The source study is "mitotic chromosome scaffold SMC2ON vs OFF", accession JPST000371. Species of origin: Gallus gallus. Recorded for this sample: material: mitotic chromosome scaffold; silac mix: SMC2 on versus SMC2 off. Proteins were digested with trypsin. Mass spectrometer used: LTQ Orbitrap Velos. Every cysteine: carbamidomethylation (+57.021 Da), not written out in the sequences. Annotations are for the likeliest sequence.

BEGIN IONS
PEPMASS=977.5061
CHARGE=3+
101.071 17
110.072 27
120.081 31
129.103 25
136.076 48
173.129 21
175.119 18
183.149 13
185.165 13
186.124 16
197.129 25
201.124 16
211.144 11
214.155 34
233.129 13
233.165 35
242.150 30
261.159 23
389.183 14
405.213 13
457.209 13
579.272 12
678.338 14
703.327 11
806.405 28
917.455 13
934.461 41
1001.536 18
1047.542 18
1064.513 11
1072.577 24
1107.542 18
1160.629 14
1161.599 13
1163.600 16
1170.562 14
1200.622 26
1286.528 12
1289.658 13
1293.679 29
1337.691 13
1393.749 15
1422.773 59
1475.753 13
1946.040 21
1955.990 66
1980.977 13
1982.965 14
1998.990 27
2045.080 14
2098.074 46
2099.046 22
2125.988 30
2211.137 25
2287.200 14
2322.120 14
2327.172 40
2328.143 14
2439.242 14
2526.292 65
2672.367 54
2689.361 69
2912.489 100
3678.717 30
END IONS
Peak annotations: 175.119 = y1 | 1001.536 = y9 | 1072.577 = y10 | 1200.622 = y11 | 1337.691 = y12 | 1998.990 = y17 | 2098.074 = y18 | 2211.137 = y19 | 1163.600 = y20(2+) | 2439.242 = y21 | 2526.292 = y22 | 2689.361 = y23 | 242.150 = b2 | 405.213 = b3 | 1107.542 = b19(2+) | 1980.977 = y17-18 | 2672.367 = y23-17 | 703.327 = b6-17 | 101.071 = a1 | 214.155 = a2 | 110.072 = Imm-H | 136.076 = Imm-Y
Peptide: QLYSLDIVQQEYIHQAGLNQSDLVR, probability 98%
Modified residues: none | Molecular formula: C129H204N36O42 | Calculated mass: 2929.4934 Da | Precursor error: +1.1 ppm | Share of listed intensity explained: 39% | Bond coverage: 13 of 24 | From protein: WD repeat domain 75 (WDR75, A0A8V0YHC2) | Taxon: Gallus gallus | Observed mass: 2929.496 Da